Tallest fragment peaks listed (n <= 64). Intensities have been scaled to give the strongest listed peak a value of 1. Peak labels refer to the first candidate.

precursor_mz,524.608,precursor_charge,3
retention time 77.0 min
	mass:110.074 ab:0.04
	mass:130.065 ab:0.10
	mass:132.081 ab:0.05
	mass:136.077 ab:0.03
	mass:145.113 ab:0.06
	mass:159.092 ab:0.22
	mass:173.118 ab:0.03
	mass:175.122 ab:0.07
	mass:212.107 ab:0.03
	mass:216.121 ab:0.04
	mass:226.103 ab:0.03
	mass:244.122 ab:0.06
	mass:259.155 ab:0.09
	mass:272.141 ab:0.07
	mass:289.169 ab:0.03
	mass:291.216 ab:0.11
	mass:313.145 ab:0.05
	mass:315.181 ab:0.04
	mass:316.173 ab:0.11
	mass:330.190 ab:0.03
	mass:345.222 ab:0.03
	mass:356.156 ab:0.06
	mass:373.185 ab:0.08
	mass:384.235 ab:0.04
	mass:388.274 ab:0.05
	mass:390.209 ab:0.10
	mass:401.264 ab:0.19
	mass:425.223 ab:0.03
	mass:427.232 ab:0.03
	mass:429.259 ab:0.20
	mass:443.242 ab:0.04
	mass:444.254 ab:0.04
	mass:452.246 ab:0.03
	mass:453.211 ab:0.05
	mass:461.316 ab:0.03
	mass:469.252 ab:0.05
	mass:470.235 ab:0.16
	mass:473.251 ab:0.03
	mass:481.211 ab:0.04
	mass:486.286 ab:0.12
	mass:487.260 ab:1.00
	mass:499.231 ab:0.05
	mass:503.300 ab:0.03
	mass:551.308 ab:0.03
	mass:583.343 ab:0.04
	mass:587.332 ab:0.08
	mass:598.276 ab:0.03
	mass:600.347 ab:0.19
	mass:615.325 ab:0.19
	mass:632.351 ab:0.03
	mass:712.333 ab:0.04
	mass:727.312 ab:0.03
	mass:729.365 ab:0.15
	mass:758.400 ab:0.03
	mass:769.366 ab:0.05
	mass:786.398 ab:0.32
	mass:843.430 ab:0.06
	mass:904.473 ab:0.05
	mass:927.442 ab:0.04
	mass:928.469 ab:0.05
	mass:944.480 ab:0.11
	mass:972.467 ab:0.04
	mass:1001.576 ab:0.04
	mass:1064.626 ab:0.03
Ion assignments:
* 487.260 = y4
* 786.398 = b7
* 159.092 = imm. W
* 429.259 = b3
* 615.325 = b5
* 600.347 = y5
* 401.264 = a3
* 470.235 = y4-NH3
* 729.365 = b6
* 486.286 = b4
* 316.173 = b2
* 390.209 = y3
* 259.155 = b1
* 587.332 = a5
* 373.185 = y3-NH3
* 175.122 = y1
* 469.252 = b4-NH3
* 769.366 = b7-NH3
* 972.467 = b8
* 712.333 = b6-NH3
Candidates:
  [+144.1021]-NGLGENGWIPTNR | 0.99
Molecular formula: C65[13C]3H106N21[15N]O21
Matched intensity: 64%
Cleavages seen: 11 of 12
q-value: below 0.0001
Neutral mass: 1570.802 Da
Order not shown by the fragments: T11-N12

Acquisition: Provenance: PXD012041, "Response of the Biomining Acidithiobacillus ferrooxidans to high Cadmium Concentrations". Sample organism: Acidithiobacillus ferrooxidans ATCC 53993. Recorded for this sample: strain: ATCC 53993; material: cells; itraq mix: control (114), adapted to 100 mM CdSO4 (115), 60 min shock in 75 mM CdSO4 (116). Enzyme: trypsin. Measured on TripleTOF 5600.